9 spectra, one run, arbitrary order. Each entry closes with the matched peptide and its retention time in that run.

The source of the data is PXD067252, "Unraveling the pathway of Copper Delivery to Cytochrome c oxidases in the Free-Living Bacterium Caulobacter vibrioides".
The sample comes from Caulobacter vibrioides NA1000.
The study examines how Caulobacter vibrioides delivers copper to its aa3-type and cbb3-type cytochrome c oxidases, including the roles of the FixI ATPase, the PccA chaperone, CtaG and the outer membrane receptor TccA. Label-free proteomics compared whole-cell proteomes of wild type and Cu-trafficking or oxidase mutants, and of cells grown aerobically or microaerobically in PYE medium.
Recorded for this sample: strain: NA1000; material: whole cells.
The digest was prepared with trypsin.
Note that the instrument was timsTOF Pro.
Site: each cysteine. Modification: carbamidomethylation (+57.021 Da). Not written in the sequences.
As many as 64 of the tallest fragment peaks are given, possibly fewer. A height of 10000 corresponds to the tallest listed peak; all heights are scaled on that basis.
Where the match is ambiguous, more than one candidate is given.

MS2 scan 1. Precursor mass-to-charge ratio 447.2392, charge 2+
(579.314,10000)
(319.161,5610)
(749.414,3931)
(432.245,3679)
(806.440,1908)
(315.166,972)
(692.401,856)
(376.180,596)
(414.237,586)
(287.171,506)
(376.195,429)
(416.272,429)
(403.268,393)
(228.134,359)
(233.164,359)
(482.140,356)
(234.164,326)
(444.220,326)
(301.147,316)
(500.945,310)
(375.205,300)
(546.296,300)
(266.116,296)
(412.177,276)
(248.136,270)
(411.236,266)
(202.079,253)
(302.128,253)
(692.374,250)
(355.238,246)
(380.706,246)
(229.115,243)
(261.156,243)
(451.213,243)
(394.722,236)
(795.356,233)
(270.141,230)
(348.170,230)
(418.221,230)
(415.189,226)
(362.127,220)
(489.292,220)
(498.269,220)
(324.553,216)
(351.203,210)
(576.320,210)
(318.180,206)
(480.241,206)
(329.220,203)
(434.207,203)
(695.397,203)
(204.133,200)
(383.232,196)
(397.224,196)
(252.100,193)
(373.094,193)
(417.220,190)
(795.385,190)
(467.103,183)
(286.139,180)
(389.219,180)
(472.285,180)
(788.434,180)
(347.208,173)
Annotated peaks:
204.13  y2 +GK
319.16  y3 +D
432.25  y4 +I
579.31  y5 +F
692.40  y6 +L
749.41  y7 +G
806.44  y8 +G
202.08  b3 +SGG
315.17  b4 +L
301.15  y3-H2O
414.24  y4-H2O
788.43  y8-H2O
394.72  y8-H2O++
444.22  b5-H2O
287.17  a4
228.13  internal-GGL
286.14  internal-IDG
318.18  internal-GLF
375.21  internal-GGLF
ID: SGGLFIDGK [0.99]
tR = 30.0 min

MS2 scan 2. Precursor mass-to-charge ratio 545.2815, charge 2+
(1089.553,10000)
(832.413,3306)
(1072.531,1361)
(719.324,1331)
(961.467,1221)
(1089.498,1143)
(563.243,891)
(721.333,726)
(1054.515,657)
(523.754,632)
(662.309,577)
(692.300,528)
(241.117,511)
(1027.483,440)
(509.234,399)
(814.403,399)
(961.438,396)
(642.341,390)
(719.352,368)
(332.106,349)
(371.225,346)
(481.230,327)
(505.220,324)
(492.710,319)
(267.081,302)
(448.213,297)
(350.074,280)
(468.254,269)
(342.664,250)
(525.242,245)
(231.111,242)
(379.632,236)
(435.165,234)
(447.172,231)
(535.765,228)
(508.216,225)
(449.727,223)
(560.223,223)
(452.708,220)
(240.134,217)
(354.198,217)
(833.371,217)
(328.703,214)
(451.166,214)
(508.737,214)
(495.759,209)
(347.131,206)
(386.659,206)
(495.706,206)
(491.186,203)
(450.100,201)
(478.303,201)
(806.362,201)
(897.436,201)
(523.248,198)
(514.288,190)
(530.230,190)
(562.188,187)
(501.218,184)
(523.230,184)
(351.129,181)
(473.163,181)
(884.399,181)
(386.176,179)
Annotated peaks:
448.21  y4
563.24  y5 +D
662.31  y6 +V
719.32  y7 +G
832.41  y8 +L
961.47  y9 +E
481.23  y9++
371.23  b3 +KEL
642.34  b6 +GVD
814.40  y8-H2O
240.13  b2-H2O
241.12  b2-NH3
354.20  b3-NH3
897.44  b9-H2O
1089.55  prec
332.11  internal-DSE
ID: KELGVDSEGR [0.99]
tR = 14.7 min

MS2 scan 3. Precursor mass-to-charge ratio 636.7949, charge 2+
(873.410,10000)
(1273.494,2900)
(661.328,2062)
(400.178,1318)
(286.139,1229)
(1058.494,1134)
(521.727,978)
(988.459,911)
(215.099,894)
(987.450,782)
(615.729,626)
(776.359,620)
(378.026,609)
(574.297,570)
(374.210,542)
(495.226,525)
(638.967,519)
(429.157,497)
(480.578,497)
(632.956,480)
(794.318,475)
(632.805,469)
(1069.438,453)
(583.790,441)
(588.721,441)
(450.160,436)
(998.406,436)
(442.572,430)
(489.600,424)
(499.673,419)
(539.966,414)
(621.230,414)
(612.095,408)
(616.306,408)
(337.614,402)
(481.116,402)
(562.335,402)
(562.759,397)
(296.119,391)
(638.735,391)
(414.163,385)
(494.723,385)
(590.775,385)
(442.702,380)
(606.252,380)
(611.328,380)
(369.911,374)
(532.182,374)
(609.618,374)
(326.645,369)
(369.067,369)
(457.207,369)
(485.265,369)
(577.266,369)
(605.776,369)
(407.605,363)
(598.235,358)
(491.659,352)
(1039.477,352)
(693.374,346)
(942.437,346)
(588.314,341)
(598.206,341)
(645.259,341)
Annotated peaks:
374.21  y3 +QAR
574.30  y5 +EA
661.33  y6 +S
776.36  y7 +D
873.41  y8 +P
987.45  y9 +N
1058.49  y10 +A
215.10  b2 +DV
286.14  b3 +A
400.18  b4 +N
414.16  internal-NPDS
988.46  y9 13C
ID: DVANPDSEAQAR [0.99]
tR = 16.5 min

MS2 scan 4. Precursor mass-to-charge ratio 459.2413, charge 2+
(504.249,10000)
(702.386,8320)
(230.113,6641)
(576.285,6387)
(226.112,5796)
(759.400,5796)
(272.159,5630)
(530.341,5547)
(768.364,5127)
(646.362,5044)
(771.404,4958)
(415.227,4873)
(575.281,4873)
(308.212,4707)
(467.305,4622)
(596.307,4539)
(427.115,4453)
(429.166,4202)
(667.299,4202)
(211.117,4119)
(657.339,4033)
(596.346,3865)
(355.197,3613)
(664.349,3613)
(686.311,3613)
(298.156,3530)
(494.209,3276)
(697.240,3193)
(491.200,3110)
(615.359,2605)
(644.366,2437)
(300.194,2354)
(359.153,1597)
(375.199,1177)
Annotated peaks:
375.20  y3 +AER
504.25  y4 +E
575.28  y5 +A
759.40  y7 +AL
230.11  b3 +SAA
596.31  b7-H2O
ID: SAALAEAER [0.90]
tR = 16.9 min

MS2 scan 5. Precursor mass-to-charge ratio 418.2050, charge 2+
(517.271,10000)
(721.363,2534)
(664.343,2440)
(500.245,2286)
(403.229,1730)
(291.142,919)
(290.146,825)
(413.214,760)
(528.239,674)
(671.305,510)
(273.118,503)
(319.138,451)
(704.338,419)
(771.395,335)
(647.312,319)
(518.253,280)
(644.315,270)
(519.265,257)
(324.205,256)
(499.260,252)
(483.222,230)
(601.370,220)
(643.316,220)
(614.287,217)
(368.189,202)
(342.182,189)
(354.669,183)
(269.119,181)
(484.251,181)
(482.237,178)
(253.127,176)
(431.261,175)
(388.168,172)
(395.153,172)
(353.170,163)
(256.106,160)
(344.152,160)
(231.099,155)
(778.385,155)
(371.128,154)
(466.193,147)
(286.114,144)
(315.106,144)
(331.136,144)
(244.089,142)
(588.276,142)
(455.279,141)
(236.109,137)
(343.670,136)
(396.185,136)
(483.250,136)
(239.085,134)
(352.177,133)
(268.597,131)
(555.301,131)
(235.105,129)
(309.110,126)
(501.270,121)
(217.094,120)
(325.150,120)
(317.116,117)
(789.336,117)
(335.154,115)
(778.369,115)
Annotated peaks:
290.15  y2 +DR
403.23  y3 +L
517.27  y4 +N
664.34  y5 +F
721.36  y6 +G
778.39  y7 +G
319.14  b4
273.12  y2-NH3
499.26  y4-H2O
500.25  y4-NH3
647.31  y5-NH3
704.34  y6-NH3
352.18  y6-H2O++
291.14  a4
ID: GGGFNLDR [0.99]
tR = 23.8 min

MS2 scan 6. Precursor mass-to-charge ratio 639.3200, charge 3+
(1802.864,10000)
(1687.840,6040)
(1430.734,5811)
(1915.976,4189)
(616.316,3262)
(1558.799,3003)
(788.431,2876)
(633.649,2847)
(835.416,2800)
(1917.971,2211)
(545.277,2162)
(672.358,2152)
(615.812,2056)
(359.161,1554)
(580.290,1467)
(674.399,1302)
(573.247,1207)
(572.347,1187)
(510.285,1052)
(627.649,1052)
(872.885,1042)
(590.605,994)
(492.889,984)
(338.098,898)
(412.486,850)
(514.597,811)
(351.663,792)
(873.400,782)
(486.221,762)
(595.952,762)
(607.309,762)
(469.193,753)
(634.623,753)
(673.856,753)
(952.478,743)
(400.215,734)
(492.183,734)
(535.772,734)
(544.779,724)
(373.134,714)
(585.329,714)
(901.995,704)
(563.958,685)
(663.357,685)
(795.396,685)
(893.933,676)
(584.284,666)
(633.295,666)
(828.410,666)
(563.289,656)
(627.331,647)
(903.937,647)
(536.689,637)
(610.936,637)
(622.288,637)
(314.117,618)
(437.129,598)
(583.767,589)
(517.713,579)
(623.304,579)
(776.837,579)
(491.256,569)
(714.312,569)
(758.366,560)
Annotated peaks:
572.35  y6
788.43  y8 +DT
544.78  y10++ +HY
580.29  y11++ +A
615.81  y12++ +A
672.36  y13++ +L
1430.73  y14 +S
1558.80  y15 +Q
1687.84  y16 +E
563.29  y16+++
1802.86  y17 +D
486.22  b4
573.25  b5 +S
828.41  b8 +LAA
622.29  b11++ +HYD
535.77  y10-H2O++
607.31  y12-NH3++
663.36  y13-H2O++
835.42  y16-H2O++
469.19  b4-NH3
633.65  prec-NH3+++
373.13  internal-DEQ
ID: LDEQSLAAHYDTGLAGVR [0.99]
tR = 34.2 min

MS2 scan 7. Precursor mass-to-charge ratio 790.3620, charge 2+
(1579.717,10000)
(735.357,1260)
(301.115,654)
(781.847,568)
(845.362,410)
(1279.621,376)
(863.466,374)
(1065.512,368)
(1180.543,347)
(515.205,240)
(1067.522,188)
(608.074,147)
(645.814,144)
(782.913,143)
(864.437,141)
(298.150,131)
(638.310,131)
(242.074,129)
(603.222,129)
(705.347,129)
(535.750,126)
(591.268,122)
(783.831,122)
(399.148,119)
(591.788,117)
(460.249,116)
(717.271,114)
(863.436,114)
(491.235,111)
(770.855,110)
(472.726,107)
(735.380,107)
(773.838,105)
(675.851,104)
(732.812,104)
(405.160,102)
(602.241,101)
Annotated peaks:
491.24  y4
638.31  y5 +F
735.36  y6 +P
863.47  y7 +K
1065.51  y9 +SD
1180.54  y10 +D
1279.62  y11 +V
301.12  b3 +NGE
515.21  b5 +VD
602.24  b6 +S
717.27  b7 +D
845.36  b8 +K
781.85  prec-NH3++
1579.72  prec
ID: NGEVDSDKPFMQGR [0.99]
tR = 22.3 min

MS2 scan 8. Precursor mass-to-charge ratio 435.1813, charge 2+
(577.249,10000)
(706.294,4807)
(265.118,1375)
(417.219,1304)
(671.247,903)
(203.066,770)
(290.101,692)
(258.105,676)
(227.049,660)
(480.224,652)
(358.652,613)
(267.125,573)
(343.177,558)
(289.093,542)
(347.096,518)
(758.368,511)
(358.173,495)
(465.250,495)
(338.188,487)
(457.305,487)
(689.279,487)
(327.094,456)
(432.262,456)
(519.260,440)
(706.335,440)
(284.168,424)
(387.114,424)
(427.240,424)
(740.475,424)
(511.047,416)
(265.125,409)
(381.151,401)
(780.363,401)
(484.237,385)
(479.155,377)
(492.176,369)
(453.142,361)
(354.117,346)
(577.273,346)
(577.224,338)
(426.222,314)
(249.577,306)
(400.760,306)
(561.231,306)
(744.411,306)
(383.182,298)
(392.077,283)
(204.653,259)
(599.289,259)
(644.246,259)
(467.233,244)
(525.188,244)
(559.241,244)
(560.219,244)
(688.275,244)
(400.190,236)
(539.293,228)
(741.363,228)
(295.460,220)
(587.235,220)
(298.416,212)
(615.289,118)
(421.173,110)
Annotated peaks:
417.22  y4
577.25  y5 +C
706.29  y6 +E
453.14  b3 +YEC
343.18  y3-NH3
400.19  y4-NH3
560.22  y5-NH3
688.28  y6-H2O
689.28  y6-NH3
265.12  a2
ID: YECGANR [0.90]
tR = 10.0 min

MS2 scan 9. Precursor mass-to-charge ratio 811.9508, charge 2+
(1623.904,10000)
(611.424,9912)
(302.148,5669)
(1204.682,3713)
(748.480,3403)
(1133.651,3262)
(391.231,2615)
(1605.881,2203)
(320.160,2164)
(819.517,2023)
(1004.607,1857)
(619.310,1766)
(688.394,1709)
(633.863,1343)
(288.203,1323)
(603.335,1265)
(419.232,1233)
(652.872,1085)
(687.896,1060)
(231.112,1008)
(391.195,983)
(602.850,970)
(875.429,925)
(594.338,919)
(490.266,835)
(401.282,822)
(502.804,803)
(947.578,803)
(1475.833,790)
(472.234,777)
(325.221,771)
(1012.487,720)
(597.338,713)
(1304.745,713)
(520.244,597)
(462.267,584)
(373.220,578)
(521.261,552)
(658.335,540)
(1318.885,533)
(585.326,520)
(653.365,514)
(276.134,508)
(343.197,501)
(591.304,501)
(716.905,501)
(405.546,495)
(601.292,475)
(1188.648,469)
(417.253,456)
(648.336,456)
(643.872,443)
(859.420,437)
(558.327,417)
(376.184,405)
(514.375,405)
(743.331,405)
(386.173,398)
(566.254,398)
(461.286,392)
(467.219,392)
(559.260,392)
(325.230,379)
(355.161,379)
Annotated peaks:
288.20  y2 +LR
401.28  y3 +I
514.38  y4 +L
611.42  y5 +P
748.48  y6 +H
819.52  y7 +A
947.58  y8 +Q
1004.61  y9 +G
502.80  y9++
1133.65  y10 +E
1204.68  y11 +A
602.85  y11++
687.90  y13++ +AV
1475.83  y14 +T
320.16  b3 +FTA
419.23  b4 +V
490.27  b5 +A
619.31  b6 +E
875.43  b9 +GQA
1012.49  b10 +H
558.33  y10-H2O++
594.34  y11-NH3++
643.87  y12-NH3++
231.11  b2-H2O
302.15  b3-H2O
601.29  b6-H2O
343.20  internal-TAVA
461.29  internal-HPLI
688.39  y13++ 13C
ID: FTAVAEGQAHPLILR [0.99]
tR = 33.4 min